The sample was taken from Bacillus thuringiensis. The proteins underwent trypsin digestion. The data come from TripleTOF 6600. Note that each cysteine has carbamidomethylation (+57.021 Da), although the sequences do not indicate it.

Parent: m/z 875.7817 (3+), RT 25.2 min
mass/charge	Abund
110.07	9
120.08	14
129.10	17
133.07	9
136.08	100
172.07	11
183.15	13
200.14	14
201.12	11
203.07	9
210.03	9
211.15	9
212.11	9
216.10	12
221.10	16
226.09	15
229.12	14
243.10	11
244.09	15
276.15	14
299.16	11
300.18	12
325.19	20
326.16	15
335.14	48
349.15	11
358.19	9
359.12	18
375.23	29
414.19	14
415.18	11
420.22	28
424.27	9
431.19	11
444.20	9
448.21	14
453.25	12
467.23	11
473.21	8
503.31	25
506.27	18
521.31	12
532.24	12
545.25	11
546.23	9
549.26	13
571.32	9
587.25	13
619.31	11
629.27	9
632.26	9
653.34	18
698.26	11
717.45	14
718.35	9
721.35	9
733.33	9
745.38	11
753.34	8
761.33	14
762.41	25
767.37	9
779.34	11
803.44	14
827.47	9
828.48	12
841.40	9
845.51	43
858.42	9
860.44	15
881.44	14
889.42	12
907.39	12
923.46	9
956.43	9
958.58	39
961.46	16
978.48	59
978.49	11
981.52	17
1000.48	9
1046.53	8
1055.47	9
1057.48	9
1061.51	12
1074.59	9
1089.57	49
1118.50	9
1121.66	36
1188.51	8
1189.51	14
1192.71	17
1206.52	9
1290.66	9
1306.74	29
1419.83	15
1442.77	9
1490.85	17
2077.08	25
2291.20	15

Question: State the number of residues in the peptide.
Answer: Residues: 23.

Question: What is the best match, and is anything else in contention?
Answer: {"YGNLTDDQIDALNAYLQTLKVEK": "high, 99%"}

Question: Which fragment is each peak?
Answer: y1-18 at 129.10 | immonium Y at 136.08 | int(DQ-28) at 216.10 | int(DQ) at 244.09 | y2 at 276.15 | b3 at 335.14 | int(NAY) at 349.15 | y3 at 375.23 | b4-17 at 431.19 | y4 at 503.31 | b5-17 at 532.24 | y6 at 717.45 | y14(2+) at 803.44 | y7-17 at 828.48 | y7 at 845.51 | b8 at 907.39 | y8 at 958.58 | y17(2+) at 981.52 | y19(2+) at 1089.57 | y9 at 1121.66 | b11-18 at 1188.51 | b11-17 at 1189.51 | y10 at 1192.71 | b11 at 1206.52 | y11 at 1306.74 | y12 at 1419.83 | y13 at 1490.85 | y18 at 2077.08 | y20 at 2291.20

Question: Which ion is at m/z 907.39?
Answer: The ion b8 accounts for m/z 907.39: the first 8 residues (YGNLTDDQ), charge 1+.

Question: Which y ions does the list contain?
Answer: y2, y3, y4, y6, y7, y8, y9, y10, y11, y12, y13, y14, y17, y18, y19 and y20.

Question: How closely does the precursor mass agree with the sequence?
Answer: The error is -3.8 ppm relative to the theoretical m/z of 875.7851.